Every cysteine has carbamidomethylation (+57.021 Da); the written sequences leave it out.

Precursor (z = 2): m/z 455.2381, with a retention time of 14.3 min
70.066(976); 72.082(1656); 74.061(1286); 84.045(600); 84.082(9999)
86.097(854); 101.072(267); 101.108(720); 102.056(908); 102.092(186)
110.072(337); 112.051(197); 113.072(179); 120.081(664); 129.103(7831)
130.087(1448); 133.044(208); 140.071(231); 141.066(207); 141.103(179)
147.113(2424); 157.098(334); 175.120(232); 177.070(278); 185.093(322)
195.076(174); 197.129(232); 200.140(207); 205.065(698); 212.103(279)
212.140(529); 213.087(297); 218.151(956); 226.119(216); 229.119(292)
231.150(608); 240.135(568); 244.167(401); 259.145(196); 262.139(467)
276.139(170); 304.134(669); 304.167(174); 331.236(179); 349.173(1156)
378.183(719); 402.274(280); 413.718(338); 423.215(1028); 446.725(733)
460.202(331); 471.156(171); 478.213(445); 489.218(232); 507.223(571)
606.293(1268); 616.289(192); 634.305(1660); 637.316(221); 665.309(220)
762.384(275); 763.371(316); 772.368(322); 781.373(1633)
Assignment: KFGVESDK, probability 99%
PTMs: none
Chemical formula: C40H64N10O14
Theoretical neutral mass: 908.4603 Da
Error: +1.4 ppm
Protein's organism: Homo sapiens
Neutral mass: 908.462 Da
Residues whose order the peaks leave open: G3-V4
Peak labels:
70.066(976) n/a; 72.082(1656) immonium V; 74.061(1286) n/a; 84.045(600) immonium E-H2O; 84.082(9999) immonium K-NH3
86.097(854) n/a; 101.072(267) n/a; 101.108(720) a(1); 102.056(908) immonium E; 102.092(186) n/a
110.072(337) n/a; 112.051(197) n/a; 113.072(179) n/a; 120.081(664) immonium F; 129.103(7831) y(1)-H2O
130.087(1448) y(1)-NH3; 133.044(208) n/a; 140.071(231) n/a; 141.066(207) n/a; 141.103(179) n/a
147.113(2424) y(1); 157.098(334) n/a; 175.120(232) n/a; 177.070(278) n/a; 185.093(322) n/a
195.076(174) n/a; 197.129(232) n/a; 200.140(207) n/a; 205.065(698) n/a; 212.103(279) n/a
212.140(529) n/a; 213.087(297) n/a; 218.151(956) n/a; 226.119(216) n/a; 229.119(292) n/a
231.150(608) n/a; 240.135(568) n/a; 244.167(401) n/a; 259.145(196) b(2)-NH3; 262.139(467) y(2)
276.139(170) n/a; 304.134(669) n/a; 304.167(174) internal FGV; 331.236(179) n/a; 349.173(1156) y(3)
378.183(719) n/a; 402.274(280) n/a; 413.718(338) n/a; 423.215(1028) n/a; 446.725(733) precursor-NH3++
460.202(331) y(4)-H2O; 471.156(171) n/a; 478.213(445) y(4); 489.218(232) n/a; 507.223(571) n/a
606.293(1268) n/a; 616.289(192) y(6)-H2O; 634.305(1660) y(6); 637.316(221) n/a; 665.309(220) n/a
762.384(275) n/a; 763.371(316) b(7); 772.368(322) n/a; 781.373(1633) y(7)
Probably co-isolated: M[Oxidation]GVVECAK (2+, m/z 455.21): 205.065 is b(2), 218.151 is y(2), 304.134 is b(3), 378.183 is y(3), 507.223 is y(4), 606.293 is y(5), 762.384 is y(7)

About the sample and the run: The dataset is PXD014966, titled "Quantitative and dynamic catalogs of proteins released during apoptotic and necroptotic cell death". Taxonomy: Homo sapiens. The sample: treatment: vehicle (DMSO); time: 7 h; method: label-free. enzyme=trypsin. Frag. method: HCD.